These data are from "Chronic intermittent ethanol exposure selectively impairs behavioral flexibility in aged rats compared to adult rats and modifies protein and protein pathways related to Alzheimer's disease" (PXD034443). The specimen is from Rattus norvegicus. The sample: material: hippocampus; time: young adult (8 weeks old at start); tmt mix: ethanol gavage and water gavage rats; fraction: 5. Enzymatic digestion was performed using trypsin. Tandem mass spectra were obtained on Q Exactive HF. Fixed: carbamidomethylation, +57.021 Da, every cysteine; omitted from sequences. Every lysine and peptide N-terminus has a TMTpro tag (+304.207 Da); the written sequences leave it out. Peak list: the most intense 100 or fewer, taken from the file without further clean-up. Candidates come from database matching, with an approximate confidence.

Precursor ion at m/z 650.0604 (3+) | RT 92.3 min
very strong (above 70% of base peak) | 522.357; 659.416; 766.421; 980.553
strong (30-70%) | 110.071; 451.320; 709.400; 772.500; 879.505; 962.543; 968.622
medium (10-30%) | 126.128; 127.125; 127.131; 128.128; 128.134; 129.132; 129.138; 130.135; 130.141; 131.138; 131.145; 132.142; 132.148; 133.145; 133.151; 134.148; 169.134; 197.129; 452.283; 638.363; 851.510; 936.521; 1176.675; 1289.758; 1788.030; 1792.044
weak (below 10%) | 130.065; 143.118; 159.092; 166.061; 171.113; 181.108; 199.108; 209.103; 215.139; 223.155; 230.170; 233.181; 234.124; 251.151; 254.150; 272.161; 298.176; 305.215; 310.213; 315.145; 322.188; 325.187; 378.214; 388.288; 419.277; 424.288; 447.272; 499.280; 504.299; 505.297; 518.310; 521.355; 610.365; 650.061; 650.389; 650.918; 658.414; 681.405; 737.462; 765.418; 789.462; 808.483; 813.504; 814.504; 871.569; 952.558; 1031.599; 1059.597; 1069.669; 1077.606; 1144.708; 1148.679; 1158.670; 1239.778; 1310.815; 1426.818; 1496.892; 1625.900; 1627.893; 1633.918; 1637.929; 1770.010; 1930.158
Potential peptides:
1. FWAGLTPVLHAK (confidence 0.99)
Molecular formula: C82[13C]14H148N18[15N]4O20
Calculated mass: 1947.1591 Da
Intensity explained: 92%
Bond coverage: 11 of 11
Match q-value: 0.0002
Source protein: F-box/LRR-repeat protein 16 (Fbxl16, Q5MJ12)
Organism: Rattus norvegicus
Residues the ladder does not order: none
Explained peaks:
110.071,imm. H
126.128,reporter
127.125,reporter
127.131,reporter
128.128,reporter
128.134,reporter
129.132,reporter
129.138,reporter
130.135,reporter
130.141,reporter
131.138,reporter
131.145,reporter
132.142,reporter
132.148,reporter
133.145,reporter
133.151,reporter
134.148,reporter
143.118,int(GL-CO)
159.092,imm. W
169.134,int(PV-CO)
171.113,int(GL)
181.108,int(HA-CO)
197.129,int(PV)
199.108,int(TP)
209.103,int(HA)
215.139,int(LT)
223.155,int(LH-CO)
251.151,int(LH)
254.150,int(GLT-H2O)
272.161,int(GLT)
298.176,int(TPV)
305.215,cleaved tag
310.213,int(PVL)
315.145,int(WAG)
322.188,int(LHA)
424.288,a1+
447.272,int(PVLH)
451.320,y1+
452.283,b1+
518.310,int(PVLHA)
522.357,y2+
610.365,a2+
638.363,b2+
650.061,parent+++
650.389,parent+++ 13C
659.416,y3+
681.405,a3+
709.400,b3+
766.421,b4+
772.500,y4+
851.510,a5+
871.569,y5+
879.505,b5+
952.558,a6+
962.543,b6-H2O+
968.622,y6+
980.553,b6+
1059.597,b7-H2O+
1069.669,y7+
1077.606,b7+
1148.679,a8+
1158.670,b8-H2O+
1176.675,b8+
1239.778,y9+
1289.758,b9+
1310.815,y10+
1426.818,b10+
1496.892,y11+